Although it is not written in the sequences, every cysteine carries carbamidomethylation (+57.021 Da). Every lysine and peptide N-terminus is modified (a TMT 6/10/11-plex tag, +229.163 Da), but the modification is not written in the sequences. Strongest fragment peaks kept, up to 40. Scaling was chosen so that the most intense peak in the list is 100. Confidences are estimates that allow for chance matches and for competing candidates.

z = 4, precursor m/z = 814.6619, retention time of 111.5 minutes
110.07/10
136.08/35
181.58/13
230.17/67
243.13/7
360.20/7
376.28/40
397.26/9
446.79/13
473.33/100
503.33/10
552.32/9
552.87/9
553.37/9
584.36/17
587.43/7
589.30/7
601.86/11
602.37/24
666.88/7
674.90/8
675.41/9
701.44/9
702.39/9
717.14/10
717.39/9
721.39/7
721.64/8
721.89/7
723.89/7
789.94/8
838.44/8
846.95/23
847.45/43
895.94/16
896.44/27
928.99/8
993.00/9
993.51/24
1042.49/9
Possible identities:
* KHS[Phospho]VLVEDNDDYEIEETVEPK | 0.99
Modifications: phosphorylation on S3
Share of listed intensity explained: 79%
Cleavages seen: 9 of 20
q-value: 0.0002
Protein match: RNA helicase (PF3D7_1459000, Q8IKP1)
Protein positions: 248-268
Neutral mass: 3254.618 Da
Order not fixed by the main ion series: H2-L5, E7-D8, N9-D11, Y12-T17
Fragment matches:
* 110.07 = immonium H
* 136.08 = immonium Y
* 230.17 = intact tag
* 243.13 = int. EI
* 376.28 = y(1)
* 397.26 = b(3)-H3PO4(2+)
* 446.79 = b(4)-H3PO4(2+)
* 473.33 = y(2)
* 503.33 = b(5)-H3PO4(2+)
* 552.32 = b(5)(2+)
* 552.87 = b(6)-H3PO4(2+)
* 553.37 = b(6)-H3PO4(2+) 13C
* 584.36 = y(3)-H2O
* 587.43 = b(1)
* 601.86 = b(6)(2+)
* 602.37 = y(3)
* 674.90 = b(8)-H3PO4(2+)
* 675.41 = b(8)-H3PO4(2+) 13C
* 701.44 = y(4)
* 723.89 = b(8)(2+)
* 846.95 = b(11)-H3PO4(2+)
* 847.45 = b(11)-H3PO4(2+) 13C
* 895.94 = b(11)(2+)
* 896.44 = b(11)(2+) 13C
* 993.00 = b(13)-H3PO4(2+)

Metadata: organism=Plasmodium falciparum 3D7. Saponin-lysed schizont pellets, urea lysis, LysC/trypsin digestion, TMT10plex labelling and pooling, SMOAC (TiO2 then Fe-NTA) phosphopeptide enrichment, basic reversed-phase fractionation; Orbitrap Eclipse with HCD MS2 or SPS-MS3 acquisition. Recorded for this sample: strain: 3D7 DiCre PP7-HA:loxP; material: schizonts (saponin-lysed parasite pellet); medium: RPMI 1640 with Albumax II in human erythrocytes; extract: SMOAC phosphopeptide enrichment, basic reversed-phase fractionation; tmt channels: vehicle (DMSO) vs rapamycin-induced PP7 disruption, 5 each; fraction: fraction 4. Protein cleavage by trypsin. Which instrument and fragmentation? Orbitrap Eclipse and HCD.